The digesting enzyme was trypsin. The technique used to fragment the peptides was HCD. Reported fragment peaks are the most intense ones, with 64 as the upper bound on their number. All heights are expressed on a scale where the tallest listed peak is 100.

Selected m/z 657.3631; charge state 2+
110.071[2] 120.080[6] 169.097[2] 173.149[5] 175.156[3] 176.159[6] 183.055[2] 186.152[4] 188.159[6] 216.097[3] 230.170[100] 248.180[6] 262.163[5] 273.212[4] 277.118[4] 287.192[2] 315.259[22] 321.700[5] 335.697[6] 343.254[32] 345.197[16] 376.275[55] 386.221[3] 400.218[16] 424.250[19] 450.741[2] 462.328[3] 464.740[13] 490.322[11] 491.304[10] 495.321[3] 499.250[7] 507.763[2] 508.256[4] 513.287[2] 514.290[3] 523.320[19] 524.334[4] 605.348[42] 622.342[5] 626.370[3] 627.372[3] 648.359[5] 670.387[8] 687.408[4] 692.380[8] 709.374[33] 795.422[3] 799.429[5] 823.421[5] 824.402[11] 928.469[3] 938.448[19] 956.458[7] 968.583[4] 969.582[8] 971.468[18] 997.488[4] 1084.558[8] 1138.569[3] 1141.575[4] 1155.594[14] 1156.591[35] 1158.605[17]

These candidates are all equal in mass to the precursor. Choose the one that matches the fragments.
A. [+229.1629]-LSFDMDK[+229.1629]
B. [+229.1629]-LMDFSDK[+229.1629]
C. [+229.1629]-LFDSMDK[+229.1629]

Candidate C, [+229.1629]-LFDSMDK[+229.1629].

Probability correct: 99%
Peak annotations: 120.080 -> Imm-F, 230.170 -> whole tag, 315.259 -> a1, 343.254 -> b1, 376.275 -> y1, 462.328 -> a2, 490.322 -> b2, 491.304 -> y2, 605.348 -> b3, 622.342 -> y3, 648.359 -> precursor-H2O^2, 692.380 -> b4, 709.374 -> y4, 795.422 -> a5, 823.421 -> b5, 824.402 -> y5, 938.448 -> b6, 971.468 -> y6